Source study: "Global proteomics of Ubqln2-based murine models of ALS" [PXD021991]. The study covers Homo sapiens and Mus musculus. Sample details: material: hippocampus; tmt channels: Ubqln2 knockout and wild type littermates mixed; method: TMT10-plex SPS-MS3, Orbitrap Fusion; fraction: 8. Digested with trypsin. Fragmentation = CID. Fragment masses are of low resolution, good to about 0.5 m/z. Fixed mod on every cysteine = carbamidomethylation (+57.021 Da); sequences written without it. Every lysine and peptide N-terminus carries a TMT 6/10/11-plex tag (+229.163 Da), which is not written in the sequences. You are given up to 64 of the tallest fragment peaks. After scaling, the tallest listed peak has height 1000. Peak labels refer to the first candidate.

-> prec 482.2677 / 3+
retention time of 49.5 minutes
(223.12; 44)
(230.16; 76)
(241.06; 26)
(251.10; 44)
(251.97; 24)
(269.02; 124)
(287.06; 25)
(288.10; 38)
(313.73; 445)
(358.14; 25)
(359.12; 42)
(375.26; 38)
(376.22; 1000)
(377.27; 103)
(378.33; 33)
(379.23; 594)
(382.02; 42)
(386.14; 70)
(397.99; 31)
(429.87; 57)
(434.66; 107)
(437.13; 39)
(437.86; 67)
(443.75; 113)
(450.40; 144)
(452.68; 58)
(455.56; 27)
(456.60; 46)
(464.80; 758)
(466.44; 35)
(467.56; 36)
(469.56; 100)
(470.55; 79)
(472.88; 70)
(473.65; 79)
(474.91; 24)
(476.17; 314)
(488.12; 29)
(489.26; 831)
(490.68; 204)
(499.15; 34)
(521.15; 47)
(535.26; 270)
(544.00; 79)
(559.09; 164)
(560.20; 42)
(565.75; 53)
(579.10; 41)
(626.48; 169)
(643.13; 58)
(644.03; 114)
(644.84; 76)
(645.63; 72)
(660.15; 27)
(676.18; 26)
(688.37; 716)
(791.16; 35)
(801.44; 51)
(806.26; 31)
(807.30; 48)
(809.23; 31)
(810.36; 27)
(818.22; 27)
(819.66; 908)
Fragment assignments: 376.22 y1 +K, 489.26 y2 +I, 626.48 y3 +H, 313.73 y3²⁺, 379.23 y4²⁺ +M, 443.75 y5²⁺ +E, 559.09 b3 +EAE, 688.37 b4 +E, 434.66 y5-H2O²⁺, 469.56 b6-H2O²⁺, 476.17 p-H2O³⁺, 377.27 y1+i, 560.20 b3+i
Possible identities:
1. EAEEMHIK | 99%
PTMs: only the fixed ones
Formula: C57[13C]8H107N13[15N]2O19S
Calculated monoisotopic mass: 1443.7797 Da
Precursor error: +1.1 ppm
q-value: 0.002
Observed mass: 1443.781 Da
Order not fixed by the main ion series: E1-E3